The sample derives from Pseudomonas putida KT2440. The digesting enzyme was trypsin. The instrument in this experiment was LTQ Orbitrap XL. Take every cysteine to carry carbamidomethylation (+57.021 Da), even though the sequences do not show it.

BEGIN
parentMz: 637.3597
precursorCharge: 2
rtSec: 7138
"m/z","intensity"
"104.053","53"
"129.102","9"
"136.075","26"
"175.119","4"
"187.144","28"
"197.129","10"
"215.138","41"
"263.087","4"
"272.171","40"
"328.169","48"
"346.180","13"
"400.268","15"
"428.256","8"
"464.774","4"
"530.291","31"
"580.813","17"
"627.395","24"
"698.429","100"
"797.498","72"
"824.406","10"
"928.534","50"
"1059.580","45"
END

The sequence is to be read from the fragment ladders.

With m/z 637.3597 and charge 2+, the precursor has a neutral mass of 1272.705 Da.

We read the y series from the C-terminus, starting from water plus a proton (19.018):
y1 175.119: +156.101 = R
y2 272.171: +97.052 = P
y3 400.268: +128.097 = K
y5 627.395: +227.127 = a gap that fits A + R, or L/I + N, or Q + V (order open)
y6 698.429: +71.034 = A
y7 797.498: +99.069 = V
y8 928.534: +131.036 = M
y9 1059.580: +131.046 = M
MH+ minus the last y ion: 214.13 = a gap that fits L/I + T (order open)

In the b series, reading runs from the N-terminus and begins at a proton (1.007):
b2 215.138: +214.131 = a gap that fits L/I + T (order open)
b3 346.180: +131.042 = M

Reading, N- to C-terminus: (214.131 Da)MMVA(227.127 Da)KPR (unresolved stretches are given as masses).

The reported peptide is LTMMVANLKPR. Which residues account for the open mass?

The gap of 214.131 is LT, calculated 214.132.
The gap of 227.127 is NL, calculated 227.127.
Its calculated mass is 1272.705 Da, and the precursor gives 1272.705.

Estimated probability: 0.99
Ions assigned: imm. M 104.053 | y(1) 175.119 | a(2) 187.144 | b(2)-H2O 197.129 | b(2) 215.138 | internal MM 263.087 | y(2) 272.171 | b(3)-H2O 328.169 | b(3) 346.180 | y(3) 400.268 | y(8)^2+ 464.774 | y(9)^2+ 530.291 | y(10)^2+ 580.813 | y(5) 627.395 | y(6) 698.429 | y(7) 797.498 | y(8) 928.534 | y(9) 1059.580